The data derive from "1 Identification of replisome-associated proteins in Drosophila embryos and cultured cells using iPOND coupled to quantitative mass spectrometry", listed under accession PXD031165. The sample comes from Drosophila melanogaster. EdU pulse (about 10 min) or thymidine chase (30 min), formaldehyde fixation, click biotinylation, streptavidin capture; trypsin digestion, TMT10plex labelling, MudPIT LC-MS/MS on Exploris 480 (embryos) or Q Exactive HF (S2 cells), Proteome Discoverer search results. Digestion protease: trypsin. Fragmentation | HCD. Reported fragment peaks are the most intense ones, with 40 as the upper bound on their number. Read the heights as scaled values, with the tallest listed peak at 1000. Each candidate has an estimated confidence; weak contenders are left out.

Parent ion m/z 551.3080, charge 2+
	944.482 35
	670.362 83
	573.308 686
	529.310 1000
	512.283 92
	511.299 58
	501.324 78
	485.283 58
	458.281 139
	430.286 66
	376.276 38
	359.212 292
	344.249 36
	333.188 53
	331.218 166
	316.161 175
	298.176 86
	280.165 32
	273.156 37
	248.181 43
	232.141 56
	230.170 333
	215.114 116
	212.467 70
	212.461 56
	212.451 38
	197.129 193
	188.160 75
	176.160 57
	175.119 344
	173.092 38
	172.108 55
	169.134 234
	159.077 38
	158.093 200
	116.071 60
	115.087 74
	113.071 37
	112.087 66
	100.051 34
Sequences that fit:
* [+229.1629]-EVDPVTGR [0.99]
Elemental formula: C44[13C]4H81N12[15N]O16; Theoretical neutral mass: 1100.6029 Da; Cleavages seen: 7 of 7; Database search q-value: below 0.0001; Observed mass: 1100.601 Da; Order not fixed by the main ion series: none
What each peak is:
112.087,immonium R-NH3
158.093,y1-NH3
159.077,int(TG)
169.134,int(PV-CO)
175.119,y1
197.129,int(PV)
215.114,y2-NH3
230.170,intact tag
232.141,y2
280.165,int(PVT-H2O)
298.176,int(PVT)
316.161,y3-NH3
331.218,a1
333.188,y3
359.212,b1
430.286,a2
458.281,b2
511.299,y5-H2O
512.283,y5-NH3
529.310,y5
573.308,b3
670.362,b4